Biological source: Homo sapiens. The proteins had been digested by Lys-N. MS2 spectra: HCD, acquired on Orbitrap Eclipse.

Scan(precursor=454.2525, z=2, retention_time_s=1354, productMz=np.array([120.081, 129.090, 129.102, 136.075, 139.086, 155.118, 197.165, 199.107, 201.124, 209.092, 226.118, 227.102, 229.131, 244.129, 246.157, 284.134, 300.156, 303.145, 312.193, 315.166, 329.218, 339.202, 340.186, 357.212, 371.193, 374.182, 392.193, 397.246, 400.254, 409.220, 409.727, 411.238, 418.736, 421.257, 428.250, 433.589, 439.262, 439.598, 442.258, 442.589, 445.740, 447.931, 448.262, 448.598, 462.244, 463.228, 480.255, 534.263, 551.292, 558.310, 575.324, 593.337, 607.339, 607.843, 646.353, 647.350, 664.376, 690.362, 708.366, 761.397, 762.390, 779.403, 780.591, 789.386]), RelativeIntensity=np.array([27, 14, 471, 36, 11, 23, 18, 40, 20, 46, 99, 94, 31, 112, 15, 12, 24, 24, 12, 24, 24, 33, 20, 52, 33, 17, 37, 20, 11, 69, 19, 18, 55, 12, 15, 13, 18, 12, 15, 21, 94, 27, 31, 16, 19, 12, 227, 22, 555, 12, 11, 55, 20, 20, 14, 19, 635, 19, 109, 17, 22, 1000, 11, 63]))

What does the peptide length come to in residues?
Residues: 8.

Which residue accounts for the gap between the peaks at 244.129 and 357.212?
For a gap of 113.083, the match is leucine or isoleucine (L/I), with residue mass 113.084.

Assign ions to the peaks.
246.157 → y2+ +RA
409.220 → y3+ +Y
480.255 → y4+ +A
551.292 → y5+ +A
664.376 → y6+ +I
779.403 → y7+ +D
244.129 → b2+ +KD
357.212 → b3+ +I
428.250 → b4+ +A
409.727 → b7++ +AYR
229.131 → y2-NH3+
392.193 → y3-NH3+
462.244 → y4-H2O+
463.228 → y4-NH3+
534.263 → y5-NH3+
647.350 → y6-NH3+
761.397 → y7-H2O+
226.118 → b2-H2O+
227.102 → b2-NH3+
339.202 → b3-H2O+
340.186 → b3-NH3+
329.218 → a3+
400.254 → a4+
445.740 → parent-NH3++
300.156 → int. DIA
371.193 → int. DIAA
136.075 → imm Y

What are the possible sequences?
KDIAAYRA
Estimated confidence: 0.99

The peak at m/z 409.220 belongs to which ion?
At m/z 409.220: y3+, corresponding to the last 3 residues (YRA), charge 1+.

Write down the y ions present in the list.
y2, y3, y4, y5, y6 and y7.